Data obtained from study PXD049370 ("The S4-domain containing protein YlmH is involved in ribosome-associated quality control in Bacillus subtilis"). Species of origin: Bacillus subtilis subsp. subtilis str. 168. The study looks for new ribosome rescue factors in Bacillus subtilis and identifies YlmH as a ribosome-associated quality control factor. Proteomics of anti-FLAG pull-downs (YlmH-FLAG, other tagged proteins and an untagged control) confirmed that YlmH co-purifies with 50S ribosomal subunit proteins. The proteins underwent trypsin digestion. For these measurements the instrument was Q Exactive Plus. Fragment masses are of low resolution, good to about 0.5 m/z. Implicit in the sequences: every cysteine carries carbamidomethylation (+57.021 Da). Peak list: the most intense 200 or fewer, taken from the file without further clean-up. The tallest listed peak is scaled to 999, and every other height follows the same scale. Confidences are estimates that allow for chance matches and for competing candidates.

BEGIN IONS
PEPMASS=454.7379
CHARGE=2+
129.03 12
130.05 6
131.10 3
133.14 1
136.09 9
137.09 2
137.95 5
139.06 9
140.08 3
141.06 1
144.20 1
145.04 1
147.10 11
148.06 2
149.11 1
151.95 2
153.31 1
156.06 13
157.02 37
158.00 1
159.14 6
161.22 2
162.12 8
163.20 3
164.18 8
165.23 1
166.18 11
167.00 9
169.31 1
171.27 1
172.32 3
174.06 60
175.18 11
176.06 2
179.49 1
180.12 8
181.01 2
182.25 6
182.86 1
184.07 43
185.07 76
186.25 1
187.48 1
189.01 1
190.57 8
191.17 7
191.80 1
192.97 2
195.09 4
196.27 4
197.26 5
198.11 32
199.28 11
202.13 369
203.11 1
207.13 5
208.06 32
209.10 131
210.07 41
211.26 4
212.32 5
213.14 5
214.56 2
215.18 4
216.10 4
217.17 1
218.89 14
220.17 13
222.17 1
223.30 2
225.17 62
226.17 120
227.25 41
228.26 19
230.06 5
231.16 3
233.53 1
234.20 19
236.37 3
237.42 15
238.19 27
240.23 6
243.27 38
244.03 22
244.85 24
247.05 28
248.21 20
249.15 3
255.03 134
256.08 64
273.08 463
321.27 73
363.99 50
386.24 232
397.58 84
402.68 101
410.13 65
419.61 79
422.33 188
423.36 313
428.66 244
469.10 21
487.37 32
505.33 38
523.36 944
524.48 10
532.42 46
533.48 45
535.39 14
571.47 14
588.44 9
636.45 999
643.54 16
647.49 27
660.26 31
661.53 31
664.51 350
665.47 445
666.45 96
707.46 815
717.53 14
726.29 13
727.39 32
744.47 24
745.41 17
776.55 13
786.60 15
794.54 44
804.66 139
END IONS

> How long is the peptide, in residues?
Number of residues: 9.

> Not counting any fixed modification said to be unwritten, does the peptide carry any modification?
Modifications to report: none.

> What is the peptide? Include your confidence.
1) NSAITTSSK (0.99)

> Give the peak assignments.
184.07 (b2-H2O) | 185.07 (b2-NH3) | 202.13 (b2) | 255.03 (b3-H2O) | 273.08 (b3) | 321.27 (y3) | 386.24 (b4) | 422.33 (y4) | 487.37 (b5) | 505.33 (y5-H2O) | 523.36 (y5) | 524.48 (y5 isotope) | 636.45 (y6) | 707.46 (y7) | 744.47 (b8-H2O) | 794.54 (y8)

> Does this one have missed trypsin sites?
None present.